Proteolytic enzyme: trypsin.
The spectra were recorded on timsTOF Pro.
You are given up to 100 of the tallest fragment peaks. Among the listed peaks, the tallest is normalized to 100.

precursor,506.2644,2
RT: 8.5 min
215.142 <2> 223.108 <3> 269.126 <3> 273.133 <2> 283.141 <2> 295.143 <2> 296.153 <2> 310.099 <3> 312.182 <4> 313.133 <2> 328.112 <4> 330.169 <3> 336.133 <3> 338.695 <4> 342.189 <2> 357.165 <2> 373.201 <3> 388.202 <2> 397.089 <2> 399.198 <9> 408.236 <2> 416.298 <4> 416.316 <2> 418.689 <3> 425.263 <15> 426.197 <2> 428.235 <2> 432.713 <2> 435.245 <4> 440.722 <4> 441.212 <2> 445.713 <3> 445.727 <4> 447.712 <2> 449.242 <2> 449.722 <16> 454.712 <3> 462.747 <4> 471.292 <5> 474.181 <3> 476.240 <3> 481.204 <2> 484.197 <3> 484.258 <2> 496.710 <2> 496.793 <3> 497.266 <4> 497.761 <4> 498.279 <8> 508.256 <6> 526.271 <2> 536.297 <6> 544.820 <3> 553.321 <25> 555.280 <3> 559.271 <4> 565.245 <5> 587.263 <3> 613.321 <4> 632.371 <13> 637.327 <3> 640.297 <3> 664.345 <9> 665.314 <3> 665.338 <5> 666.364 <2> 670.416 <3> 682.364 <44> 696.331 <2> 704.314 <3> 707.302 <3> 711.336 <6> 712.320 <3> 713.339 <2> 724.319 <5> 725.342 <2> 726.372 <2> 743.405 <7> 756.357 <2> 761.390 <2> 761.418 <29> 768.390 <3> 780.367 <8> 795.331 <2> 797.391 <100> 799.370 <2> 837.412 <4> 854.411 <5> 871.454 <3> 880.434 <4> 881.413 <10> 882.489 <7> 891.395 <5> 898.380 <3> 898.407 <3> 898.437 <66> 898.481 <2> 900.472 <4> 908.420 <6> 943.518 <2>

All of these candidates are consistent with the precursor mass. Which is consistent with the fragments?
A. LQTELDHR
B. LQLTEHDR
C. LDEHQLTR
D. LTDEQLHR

Result: D, LTDEQLHR.

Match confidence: 0.99
What each peak is:
- b2, 215.142
- y2, 312.182
- b3, 330.169
- y6(2+), 399.198
- y3-NH3, 408.236
- y3, 425.263
- y7-H2O(2+), 440.722
- y7-NH3(2+), 441.212
- y7(2+), 449.722
- internal TDEQ, 474.181
- precursor-H2O(2+), 497.266
- internal EQLH, 508.256
- y4-NH3, 536.297
- y4, 553.321
- a5, 559.271
- b5, 587.263
- y5-H2O, 664.345
- y5-NH3, 665.338
- y5, 682.364
- y6-NH3, 780.367
- y6, 797.391
- b7, 837.412
- y7-H2O, 880.434
- y7-NH3, 881.413
- y7, 898.437